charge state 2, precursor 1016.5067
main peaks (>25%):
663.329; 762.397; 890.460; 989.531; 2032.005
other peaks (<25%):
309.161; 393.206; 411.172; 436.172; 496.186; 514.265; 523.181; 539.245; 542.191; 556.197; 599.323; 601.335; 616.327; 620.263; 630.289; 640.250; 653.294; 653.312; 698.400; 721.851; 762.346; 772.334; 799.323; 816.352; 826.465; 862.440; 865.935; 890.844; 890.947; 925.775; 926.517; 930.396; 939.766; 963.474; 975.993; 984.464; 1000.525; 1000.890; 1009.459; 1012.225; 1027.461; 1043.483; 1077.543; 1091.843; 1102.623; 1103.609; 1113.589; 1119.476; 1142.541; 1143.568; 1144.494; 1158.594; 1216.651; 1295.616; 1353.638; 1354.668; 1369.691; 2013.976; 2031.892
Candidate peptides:
1) FYIDNYNIVQVPM[Oxidation]MLR (confidence 50%)
2) FYIDNYNIVQVPMM[Oxidation]LR (confidence 45%)
The peaks do not settle the modification site.
Ion assignments (top candidate): 539.245 [b4+], 653.294 [b5+], 663.329 [y5+], 698.400 [y6-CH4SO+], 762.397 [y6+], 799.323 [b6-NH3+], 816.352 [b6+], 890.460 [y7+], 930.396 [b7+], 989.531 [y8+], 1043.483 [b8+], 1102.623 [y9+], 1142.541 [b9+], 1216.651 [y10+], 1369.691 [b11+], 2032.005 [parent+]

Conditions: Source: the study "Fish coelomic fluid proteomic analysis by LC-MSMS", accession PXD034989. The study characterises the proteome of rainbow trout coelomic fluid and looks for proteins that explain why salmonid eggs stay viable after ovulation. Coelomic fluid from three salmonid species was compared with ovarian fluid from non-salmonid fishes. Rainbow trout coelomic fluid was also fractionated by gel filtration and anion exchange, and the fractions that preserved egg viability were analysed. Enzyme used for proteolysis: trypsin. MS used: timsTOF Pro.